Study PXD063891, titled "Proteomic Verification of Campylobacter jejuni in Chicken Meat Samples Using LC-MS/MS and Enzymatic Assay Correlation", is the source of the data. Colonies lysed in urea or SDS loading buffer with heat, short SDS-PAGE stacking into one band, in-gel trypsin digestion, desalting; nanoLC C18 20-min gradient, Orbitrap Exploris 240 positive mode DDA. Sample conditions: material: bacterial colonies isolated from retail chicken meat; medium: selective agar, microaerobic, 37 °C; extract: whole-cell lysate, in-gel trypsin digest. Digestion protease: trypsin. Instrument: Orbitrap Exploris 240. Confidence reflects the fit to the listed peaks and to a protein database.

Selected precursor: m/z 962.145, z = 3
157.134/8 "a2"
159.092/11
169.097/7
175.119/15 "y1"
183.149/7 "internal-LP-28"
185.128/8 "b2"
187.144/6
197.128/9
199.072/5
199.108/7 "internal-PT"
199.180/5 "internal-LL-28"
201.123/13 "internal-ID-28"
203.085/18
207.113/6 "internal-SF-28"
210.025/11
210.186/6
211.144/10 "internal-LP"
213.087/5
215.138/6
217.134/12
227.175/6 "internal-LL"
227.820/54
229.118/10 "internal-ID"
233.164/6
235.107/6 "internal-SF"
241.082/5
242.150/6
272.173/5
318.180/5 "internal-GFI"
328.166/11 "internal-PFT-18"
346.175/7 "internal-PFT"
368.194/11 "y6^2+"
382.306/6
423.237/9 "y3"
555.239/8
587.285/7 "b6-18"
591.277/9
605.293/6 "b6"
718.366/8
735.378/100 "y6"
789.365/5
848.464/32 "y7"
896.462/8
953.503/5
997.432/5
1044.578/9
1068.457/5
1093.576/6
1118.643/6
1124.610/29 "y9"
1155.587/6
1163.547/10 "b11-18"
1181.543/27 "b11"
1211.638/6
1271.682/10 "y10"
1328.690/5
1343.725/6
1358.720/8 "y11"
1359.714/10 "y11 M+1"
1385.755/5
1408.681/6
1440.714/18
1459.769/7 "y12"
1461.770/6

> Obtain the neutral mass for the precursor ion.
2883.413 Da, the result of (m/z minus 1.00728) times 3.

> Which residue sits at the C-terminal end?
R, that is, arginine.

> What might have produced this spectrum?
IATDGFIDSFNPFTSFYLLPTNTFR - 0.99

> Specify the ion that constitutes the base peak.
It is y6 at m/z 735.378: the last 6 residues (PTNTFR), charge 1+.